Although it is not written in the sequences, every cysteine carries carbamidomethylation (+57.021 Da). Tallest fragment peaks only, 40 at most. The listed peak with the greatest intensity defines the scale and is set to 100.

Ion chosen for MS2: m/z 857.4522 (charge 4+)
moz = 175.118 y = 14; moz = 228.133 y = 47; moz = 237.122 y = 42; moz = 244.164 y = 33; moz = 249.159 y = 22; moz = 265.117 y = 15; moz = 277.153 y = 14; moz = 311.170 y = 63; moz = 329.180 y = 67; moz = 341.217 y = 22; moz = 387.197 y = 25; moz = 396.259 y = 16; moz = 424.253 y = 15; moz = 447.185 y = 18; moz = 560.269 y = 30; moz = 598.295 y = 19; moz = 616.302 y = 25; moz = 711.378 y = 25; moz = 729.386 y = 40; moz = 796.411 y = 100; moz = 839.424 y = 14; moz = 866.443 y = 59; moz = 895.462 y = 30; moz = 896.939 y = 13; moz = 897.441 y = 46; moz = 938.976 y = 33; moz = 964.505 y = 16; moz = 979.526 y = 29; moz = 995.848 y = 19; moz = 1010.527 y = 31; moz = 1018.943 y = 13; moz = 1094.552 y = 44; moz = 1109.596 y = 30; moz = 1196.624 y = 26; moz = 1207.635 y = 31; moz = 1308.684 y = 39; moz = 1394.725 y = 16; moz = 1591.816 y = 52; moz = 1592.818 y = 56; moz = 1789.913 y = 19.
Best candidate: INTLPLYSHIADIVSPTPWTLDIHLTQPDR
ID confidence: 99%
PTMs: none
Chemical formula: C157H244N40O46
Calculated monoisotopic mass: 3425.7983 Da
Precursor error: -5.4 ppm
Share of listed intensity explained: 70%
Observed mass: 3425.780 Da
Residues the ladder does not order: I1-N2, P5-V14, P16-T17, P18-W19, T26-Q27, P28-D29
Assignments:
ion	m/z
y1	175.118
y3	387.197
y5	616.302
y6	729.386
y7	866.443
y8	979.526
y9	1094.552
y10	1207.635
y11	1308.684
y13	1591.816
y13 2+	796.411
y15	1789.913
y15 2+	895.462
y16 2+	938.976
y26 3+	995.848
b2	228.133
b3	329.180
y5-H2O	598.295
y6-H2O	711.378
b3-H2O	311.170
b4-H2O	424.253
int. LY-CO	249.159
int. LY	277.153
y13 13C	1592.818

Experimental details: The peptides result from digestion with trypsin. Tandem mass spectra were obtained on Orbitrap Fusion Lumos by means of HCD fragmentation.